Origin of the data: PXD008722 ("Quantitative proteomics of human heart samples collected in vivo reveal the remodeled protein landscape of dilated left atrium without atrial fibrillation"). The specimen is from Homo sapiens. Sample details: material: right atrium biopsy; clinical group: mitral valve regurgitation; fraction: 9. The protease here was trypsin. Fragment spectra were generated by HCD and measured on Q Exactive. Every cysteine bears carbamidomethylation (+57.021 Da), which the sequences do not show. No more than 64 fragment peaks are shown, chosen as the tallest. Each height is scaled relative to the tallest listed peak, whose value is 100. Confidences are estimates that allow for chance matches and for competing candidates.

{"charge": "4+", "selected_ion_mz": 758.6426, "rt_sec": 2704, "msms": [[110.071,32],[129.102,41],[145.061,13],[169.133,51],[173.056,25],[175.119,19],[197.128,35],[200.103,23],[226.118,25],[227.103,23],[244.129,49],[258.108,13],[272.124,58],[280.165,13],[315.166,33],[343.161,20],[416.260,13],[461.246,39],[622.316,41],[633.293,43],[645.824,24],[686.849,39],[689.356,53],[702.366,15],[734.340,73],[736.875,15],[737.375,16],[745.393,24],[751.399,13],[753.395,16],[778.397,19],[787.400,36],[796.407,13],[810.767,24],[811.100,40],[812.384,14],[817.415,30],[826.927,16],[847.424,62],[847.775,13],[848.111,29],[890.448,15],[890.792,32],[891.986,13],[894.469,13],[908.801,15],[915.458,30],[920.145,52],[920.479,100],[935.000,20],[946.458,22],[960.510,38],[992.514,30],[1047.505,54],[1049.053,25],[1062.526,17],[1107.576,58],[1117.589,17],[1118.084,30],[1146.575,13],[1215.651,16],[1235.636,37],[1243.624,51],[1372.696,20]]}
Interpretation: SPVQEDRPGPGLGLSTPVPVTEQGTDQIR as its M+1 isotope
Est. probability: 90%
Calculated monoisotopic mass: 3029.5418 Da | Explained intensity: 26% | Backbone bonds with an ion: 12 of 28 | Protein match: PGC-1 and ERR-induced regulator in muscle protein 1 (PERM1, Q5SV97) | Position in protein: 242-270 | Observed mass: 3030.541 Da (M+1 peak)
Explained peaks: {"175.119": "y1+ +R", "416.260": "y3+ +QI", "689.356": "y6+ +GTD", "817.415": "y7+ +Q", "946.458": "y8+ +E", "1047.505": "y9+ +T", "1146.575": "y10+ +V", "1243.624": "y11+ +P", "622.316": "y11++", "812.384": "b7+", "645.824": "b13++", "702.366": "b14++ +L", "796.407": "b16++ +ST", "894.469": "b18++ +PV", "1107.576": "b22++", "736.875": "b15-H2O++", "737.375": "b15-NH3++", "787.400": "b16-H2O++"}